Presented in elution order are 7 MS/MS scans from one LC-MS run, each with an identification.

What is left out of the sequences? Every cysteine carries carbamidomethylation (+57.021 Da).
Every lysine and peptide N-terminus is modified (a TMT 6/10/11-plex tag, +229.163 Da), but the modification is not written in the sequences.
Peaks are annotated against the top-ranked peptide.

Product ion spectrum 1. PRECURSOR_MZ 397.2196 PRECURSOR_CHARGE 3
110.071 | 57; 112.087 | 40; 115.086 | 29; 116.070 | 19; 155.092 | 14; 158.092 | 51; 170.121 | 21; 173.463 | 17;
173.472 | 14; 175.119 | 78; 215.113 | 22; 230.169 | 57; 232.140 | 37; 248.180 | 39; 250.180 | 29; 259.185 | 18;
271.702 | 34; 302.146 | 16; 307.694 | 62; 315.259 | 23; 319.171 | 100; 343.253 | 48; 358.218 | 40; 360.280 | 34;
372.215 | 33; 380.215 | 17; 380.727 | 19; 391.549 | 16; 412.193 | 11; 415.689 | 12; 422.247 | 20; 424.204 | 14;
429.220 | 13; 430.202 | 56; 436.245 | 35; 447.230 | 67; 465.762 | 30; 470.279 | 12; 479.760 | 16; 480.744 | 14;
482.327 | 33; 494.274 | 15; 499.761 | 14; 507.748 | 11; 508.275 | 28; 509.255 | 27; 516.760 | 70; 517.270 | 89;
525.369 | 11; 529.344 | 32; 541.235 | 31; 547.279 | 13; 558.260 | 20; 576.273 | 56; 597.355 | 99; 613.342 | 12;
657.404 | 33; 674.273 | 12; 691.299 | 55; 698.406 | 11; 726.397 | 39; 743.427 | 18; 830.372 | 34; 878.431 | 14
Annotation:
y1 175.119
y2 232.140
y3 319.171
y4 447.230
y5 576.273
y6 691.299
y7²⁺ 424.204
b1 343.253
b2²⁺ 250.180
b3²⁺ 307.694
b4 743.427
b4²⁺ 372.215
b5²⁺ 436.245
b6²⁺ 479.760
b7²⁺ 508.275
y1-NH3 158.092
y2-NH3 215.113
y3-NH3 302.146
y4-H2O 429.220
y4-NH3 430.202
y5-H2O 558.260
y6-NH3 674.273
y7-NH3 830.372
y7-NH3²⁺ 415.689
b2-NH3 482.327
b3-NH3 597.355
b4-NH3 726.397
b7-NH3²⁺ 499.761
a1 315.259
precursor-NH3³⁺ 391.549
R-NH3 immonium 112.087
cleaved tag 230.169
Hits:
#1 IRDEQSGR [near certain, 99%]
Modifications: only the fixed ones | Matched intensity: 60% | Bonds covered: 7 of 7 | Organism: Chaetomium thermophilum

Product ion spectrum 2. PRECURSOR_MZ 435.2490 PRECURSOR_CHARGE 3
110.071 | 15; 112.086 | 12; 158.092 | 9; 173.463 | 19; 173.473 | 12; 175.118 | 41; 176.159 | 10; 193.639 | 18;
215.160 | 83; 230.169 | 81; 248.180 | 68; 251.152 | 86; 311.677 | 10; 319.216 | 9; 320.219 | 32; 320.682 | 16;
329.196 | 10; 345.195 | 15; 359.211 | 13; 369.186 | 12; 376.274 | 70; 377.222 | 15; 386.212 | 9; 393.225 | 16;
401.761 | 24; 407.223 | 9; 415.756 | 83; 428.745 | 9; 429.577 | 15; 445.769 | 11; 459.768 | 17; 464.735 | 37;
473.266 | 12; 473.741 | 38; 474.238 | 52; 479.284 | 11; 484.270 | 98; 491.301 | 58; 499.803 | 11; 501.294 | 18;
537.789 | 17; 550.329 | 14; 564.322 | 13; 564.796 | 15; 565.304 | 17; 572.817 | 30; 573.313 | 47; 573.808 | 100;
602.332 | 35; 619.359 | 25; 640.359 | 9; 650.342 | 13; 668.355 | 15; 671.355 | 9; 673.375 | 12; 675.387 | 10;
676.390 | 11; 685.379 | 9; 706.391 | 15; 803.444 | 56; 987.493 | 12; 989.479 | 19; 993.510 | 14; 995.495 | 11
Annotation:
y1 376.274
y2 491.301
y3 619.359
y4 706.391
y5 803.444
b1²⁺ 193.639
b2 501.294
b2²⁺ 251.152
b4 685.379
b5²⁺ 407.223
b6²⁺ 464.735
y3-NH3 602.332
b2-NH3 484.270
b4-NH3 668.355
precursor-NH3³⁺ 429.577
R-NH3 immonium 112.086
cleaved tag 230.169
Hits:
#1 RDPSQDK [near certain, 99%]
Modifications: only the fixed ones | Matched intensity: 38% | Bonds covered: 6 of 6 | Organism: Chaetomium thermophilum

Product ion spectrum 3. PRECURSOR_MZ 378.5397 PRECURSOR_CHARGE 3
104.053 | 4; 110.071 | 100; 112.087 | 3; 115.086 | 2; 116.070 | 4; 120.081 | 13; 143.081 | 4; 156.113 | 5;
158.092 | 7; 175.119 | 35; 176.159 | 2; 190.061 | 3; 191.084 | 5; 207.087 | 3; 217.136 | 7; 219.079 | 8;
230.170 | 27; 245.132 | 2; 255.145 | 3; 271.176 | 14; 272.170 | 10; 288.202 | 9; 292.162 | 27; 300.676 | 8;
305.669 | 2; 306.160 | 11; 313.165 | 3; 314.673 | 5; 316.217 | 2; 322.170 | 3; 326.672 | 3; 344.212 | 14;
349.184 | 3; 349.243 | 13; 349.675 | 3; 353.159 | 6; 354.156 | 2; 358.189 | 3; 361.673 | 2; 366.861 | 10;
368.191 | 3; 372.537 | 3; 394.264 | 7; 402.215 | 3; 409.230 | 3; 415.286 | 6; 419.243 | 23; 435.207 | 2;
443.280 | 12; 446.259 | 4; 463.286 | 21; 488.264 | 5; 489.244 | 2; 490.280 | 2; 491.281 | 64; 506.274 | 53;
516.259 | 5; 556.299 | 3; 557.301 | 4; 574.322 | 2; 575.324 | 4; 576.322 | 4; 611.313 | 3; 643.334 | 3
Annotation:
y1 175.119
y2 288.202
y3 419.243
y4 506.274
y5 643.334
y5²⁺ 322.170
b2 491.281
b3²⁺ 314.673
b4²⁺ 358.189
y1-NH3 158.092
y2-NH3 271.176
y3-NH3 402.215
y4-H2O 488.264
y4-NH3 489.244
y5-H2O²⁺ 313.165
b3-NH3 611.313
b3-H2O²⁺ 305.669
b3-NH3²⁺ 306.160
b4-H2O²⁺ 349.184
b4-NH3²⁺ 349.675
a1 349.243
a2 463.286
precursor-H2O³⁺ 372.537
internal SM-CO 191.084
internal MI-CO 217.136
internal SM 219.079
internal MI 245.132
M immonium 104.053
H immonium 110.071
R-NH3 immonium 112.087
F immonium 120.081
cleaved tag 230.170
Hits:
#1 FNHSMIR [very likely, 95%]
Modifications: only the fixed ones | Matched intensity: 73% | Bonds covered: 5 of 6 | Organism: Chaetomium thermophilum

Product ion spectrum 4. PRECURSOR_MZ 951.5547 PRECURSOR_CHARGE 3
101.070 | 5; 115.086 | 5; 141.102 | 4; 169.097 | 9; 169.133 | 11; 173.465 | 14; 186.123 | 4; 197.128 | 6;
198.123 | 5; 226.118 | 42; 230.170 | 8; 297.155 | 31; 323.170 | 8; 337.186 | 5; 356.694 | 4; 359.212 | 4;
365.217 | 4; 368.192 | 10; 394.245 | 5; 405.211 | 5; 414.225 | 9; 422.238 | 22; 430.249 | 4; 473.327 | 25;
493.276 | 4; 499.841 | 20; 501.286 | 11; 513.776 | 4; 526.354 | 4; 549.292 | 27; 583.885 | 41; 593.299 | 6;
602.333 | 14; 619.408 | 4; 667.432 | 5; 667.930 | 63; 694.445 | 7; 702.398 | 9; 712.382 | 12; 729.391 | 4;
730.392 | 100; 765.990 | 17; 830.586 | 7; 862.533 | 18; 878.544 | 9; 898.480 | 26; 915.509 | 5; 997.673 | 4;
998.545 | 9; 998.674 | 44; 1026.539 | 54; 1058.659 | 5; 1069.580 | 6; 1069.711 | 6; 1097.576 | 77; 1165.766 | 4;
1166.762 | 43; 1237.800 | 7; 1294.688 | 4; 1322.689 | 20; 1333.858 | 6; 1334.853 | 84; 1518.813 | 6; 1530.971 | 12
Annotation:
y2 473.327
y3 830.586
y5 998.674
y5²⁺ 499.841
y6 1069.711
y7 1166.762
y7²⁺ 583.885
y8 1237.800
y8²⁺ 619.408
y9 1334.853
y9²⁺ 667.930
y11 1530.971
y11²⁺ 765.990
y13²⁺ 878.544
b1 359.212
b2 430.249
b3 501.286
b4 602.333
b5 730.392
b7 898.480
b8 1026.539
b9 1097.576
b11 1322.689
b13 1518.813
b5-H2O 712.382
a5 702.398
a8 998.545
a9 1069.580
a11 1294.688
internal PA-CO 141.102
internal PA 169.097
internal PV-CO 169.133
internal PV 197.128
internal QP-CO 198.123
internal QP 226.118
internal QPA 297.155
internal PQP 323.170
internal PAPA 337.186
internal PVPA 365.217
internal PAQA 368.192
internal PQPV 422.238
internal PAK 526.354
internal PAQAPQ 593.299
internal PAPAK 694.445
Q immonium 101.070
cleaved tag 230.170
Hits:
#1 EAATQPAQAPQPVPAPAPAKPK [near certain, 99%]
Modifications: only the fixed ones | Matched intensity: 87% | Bonds covered: 16 of 21 | Organism: Chaetomium thermophilum

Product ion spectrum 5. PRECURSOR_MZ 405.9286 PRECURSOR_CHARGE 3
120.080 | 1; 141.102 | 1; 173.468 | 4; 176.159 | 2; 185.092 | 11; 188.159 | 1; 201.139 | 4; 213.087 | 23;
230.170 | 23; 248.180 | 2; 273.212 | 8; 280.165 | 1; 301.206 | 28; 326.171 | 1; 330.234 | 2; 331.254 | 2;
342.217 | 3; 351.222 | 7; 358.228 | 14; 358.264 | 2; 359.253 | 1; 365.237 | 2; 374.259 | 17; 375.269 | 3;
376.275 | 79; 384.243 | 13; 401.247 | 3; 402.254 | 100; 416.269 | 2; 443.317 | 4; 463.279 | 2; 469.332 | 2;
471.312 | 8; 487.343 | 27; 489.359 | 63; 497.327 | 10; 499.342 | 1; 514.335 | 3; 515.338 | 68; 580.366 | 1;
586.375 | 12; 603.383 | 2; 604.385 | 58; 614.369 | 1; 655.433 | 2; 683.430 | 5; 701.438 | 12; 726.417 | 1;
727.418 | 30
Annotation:
y1 376.275
y2 489.359
y3 604.385
y4 701.438
y4²⁺ 351.222
b1 301.206
b2 402.254
b3 515.338
b5 727.418
y1-H2O 358.264
y3-H2O 586.375
y4-H2O 683.430
y4-H2O²⁺ 342.217
b2-H2O 384.243
b3-H2O 497.327
a1 273.212
a2 374.259
a3 487.343
internal PD-CO 185.092
internal PD 213.087
internal LPD 326.171
cleaved tag 230.170
Hits:
#1 ATLPDLK [near certain, 99%]
Modifications: only the fixed ones | Matched intensity: 89% | Bonds covered: 6 of 6 | Organism: Chaetomium thermophilum

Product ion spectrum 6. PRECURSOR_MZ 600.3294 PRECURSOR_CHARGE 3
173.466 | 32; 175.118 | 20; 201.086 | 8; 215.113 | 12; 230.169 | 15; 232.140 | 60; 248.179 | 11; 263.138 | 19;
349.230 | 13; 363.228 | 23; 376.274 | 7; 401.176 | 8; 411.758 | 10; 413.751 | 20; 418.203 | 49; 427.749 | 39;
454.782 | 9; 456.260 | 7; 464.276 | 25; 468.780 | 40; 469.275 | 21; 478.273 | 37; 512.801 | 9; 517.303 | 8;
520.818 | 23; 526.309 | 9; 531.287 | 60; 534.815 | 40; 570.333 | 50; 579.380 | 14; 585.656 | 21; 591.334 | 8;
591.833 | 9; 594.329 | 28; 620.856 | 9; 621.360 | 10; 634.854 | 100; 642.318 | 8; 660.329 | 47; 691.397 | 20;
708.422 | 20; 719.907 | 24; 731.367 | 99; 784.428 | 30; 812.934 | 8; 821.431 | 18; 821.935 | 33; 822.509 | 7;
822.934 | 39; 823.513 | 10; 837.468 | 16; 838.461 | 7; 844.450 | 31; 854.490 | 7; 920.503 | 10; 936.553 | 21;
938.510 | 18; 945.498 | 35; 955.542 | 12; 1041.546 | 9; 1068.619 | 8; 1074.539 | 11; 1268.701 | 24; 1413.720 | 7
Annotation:
y1 175.118
y2 232.140
y4 418.203
y5 531.287
y6 660.329
y7 731.367
y8 844.450
y9 945.498
y10 1074.539
y13 1413.720
b4²⁺ 363.228
b5 854.490
b5²⁺ 427.749
b6 955.542
b6²⁺ 478.273
b7 1068.619
b7²⁺ 534.815
b8²⁺ 570.333
b9 1268.701
b9²⁺ 634.854
b10²⁺ 691.397
b11²⁺ 719.907
b12²⁺ 784.428
b13²⁺ 812.934
y2-NH3 215.113
y4-NH3 401.176
y6-H2O 642.318
b3-NH3 579.380
b4-NH3 708.422
b5-NH3 837.468
b6-NH3 938.510
precursor-H2O³⁺ 594.329
internal AE 201.086
cleaved tag 230.169
Hits:
#1 RPIEETLAEIGEGR [near certain, 99%]
Modifications: only the fixed ones | Matched intensity: 67% | Bonds covered: 11 of 13 | Organism: Chaetomium thermophilum

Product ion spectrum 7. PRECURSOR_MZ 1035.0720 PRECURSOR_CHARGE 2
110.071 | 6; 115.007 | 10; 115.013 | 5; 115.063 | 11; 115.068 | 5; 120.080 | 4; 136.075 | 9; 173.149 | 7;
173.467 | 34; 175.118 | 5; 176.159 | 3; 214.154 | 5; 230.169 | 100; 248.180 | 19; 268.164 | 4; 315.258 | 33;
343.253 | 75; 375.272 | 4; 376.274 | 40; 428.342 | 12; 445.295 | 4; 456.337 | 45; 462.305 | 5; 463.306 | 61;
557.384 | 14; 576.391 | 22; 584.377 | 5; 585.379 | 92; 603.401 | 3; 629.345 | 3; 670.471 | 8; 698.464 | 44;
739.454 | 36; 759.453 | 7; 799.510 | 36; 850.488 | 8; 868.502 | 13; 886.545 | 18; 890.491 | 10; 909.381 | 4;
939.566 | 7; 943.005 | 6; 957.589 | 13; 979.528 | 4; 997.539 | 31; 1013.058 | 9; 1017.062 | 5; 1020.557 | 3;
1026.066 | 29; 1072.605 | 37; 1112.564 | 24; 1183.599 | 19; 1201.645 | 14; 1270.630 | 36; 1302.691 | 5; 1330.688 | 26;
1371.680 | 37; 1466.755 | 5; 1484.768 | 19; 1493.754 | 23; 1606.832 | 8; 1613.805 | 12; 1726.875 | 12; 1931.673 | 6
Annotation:
y1 376.274
y2 463.306
y3 576.391
y4 739.454
y5 868.502
y6 997.539
y7 1112.564
y8 1183.599
y9 1270.630
y10 1371.680
y11 1484.768
y12 1613.805
y13 1726.875
b1 343.253
b2 456.337
b3 585.379
b4 698.464
b5 799.510
b6 886.545
b7 957.589
b8 1072.605
b9 1201.645
b10 1330.688
b11 1493.754
b12 1606.832
y2-H2O 445.295
y5-H2O 850.488
y6-H2O 979.528
y11-H2O 1466.755
b7-H2O 939.566
a1 315.258
a2 428.342
a3 557.384
a4 670.471
a10 1302.691
precursor-H2O²⁺ 1026.066
Y immonium 136.075
cleaved tag 230.169
Hits:
#1 LIELTSADEEYISK [near certain, 99%]
Modifications: only the fixed ones | Matched intensity: 85% | Bonds covered: 13 of 13 | Organism: Chaetomium thermophilum

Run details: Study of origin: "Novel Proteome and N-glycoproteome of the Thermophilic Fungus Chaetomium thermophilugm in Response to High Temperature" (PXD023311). The sample derives from Thermochaetoides thermophila. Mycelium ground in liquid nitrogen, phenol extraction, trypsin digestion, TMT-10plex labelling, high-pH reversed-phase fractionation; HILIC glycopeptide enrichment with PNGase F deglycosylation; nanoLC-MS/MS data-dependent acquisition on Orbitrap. Sample details: strain: CGMCC 3.17990; material: mycelium; medium: CCM medium; time: 3 days growth; temperature: 30, 50 and 55 °C mixed in one TMT set; fraction: 10. Protease: trypsin. Measured on Q Exactive Plus (HCD).